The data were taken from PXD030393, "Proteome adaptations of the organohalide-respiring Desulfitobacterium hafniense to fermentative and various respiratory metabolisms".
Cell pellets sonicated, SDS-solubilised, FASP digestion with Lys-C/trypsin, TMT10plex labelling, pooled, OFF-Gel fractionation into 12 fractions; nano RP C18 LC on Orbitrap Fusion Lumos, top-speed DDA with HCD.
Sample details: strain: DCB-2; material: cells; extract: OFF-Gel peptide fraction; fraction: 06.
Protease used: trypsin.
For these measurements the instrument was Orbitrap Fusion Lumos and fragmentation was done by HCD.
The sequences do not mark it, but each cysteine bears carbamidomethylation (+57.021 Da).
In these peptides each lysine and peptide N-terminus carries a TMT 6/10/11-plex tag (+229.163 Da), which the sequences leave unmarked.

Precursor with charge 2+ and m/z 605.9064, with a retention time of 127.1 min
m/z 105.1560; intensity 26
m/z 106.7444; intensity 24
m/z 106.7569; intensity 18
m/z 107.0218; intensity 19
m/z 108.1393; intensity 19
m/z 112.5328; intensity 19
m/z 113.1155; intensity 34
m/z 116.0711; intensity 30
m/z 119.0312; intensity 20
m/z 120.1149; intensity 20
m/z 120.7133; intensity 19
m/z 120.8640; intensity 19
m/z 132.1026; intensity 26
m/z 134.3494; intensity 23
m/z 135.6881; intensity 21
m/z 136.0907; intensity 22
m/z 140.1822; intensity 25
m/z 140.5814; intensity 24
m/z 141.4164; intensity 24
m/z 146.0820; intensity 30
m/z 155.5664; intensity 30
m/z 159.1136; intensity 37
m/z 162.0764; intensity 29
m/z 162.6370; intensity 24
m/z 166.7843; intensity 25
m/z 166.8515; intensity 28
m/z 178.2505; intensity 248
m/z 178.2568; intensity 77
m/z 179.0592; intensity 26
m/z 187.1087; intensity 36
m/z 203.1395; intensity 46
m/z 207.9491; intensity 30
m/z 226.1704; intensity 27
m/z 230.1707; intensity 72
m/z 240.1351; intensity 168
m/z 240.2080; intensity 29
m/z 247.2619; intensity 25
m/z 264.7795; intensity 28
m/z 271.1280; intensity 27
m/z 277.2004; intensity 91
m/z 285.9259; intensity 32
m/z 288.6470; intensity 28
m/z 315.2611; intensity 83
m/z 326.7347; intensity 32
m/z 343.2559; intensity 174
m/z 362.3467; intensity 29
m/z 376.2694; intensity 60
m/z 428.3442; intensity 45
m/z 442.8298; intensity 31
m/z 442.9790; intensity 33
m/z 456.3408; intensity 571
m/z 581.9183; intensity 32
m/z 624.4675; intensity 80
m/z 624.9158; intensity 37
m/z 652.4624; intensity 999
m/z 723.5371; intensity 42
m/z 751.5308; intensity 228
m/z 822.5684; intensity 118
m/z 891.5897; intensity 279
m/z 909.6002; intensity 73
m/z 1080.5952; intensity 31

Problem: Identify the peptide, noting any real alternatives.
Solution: IIPVVASVAL - 99%

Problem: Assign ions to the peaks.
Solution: 132.1026 [y1], 159.1136 [internal SV-CO], 187.1087 [internal SV], 203.1395 [y2], 230.1707 [whole tag], 315.2611 [a1], 343.2559 [b1], 428.3442 [a2], 456.3408 [b2], 624.4675 [a4], 652.4624 [b4], 723.5371 [a5], 751.5308 [b5], 822.5684 [b6], 891.5897 [b7-H2O], 909.6002 [b7]

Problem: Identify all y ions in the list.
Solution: y1 and y2.

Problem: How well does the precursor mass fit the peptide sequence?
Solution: Referenced to the computed m/z of 605.9023, the error is +6.8 ppm.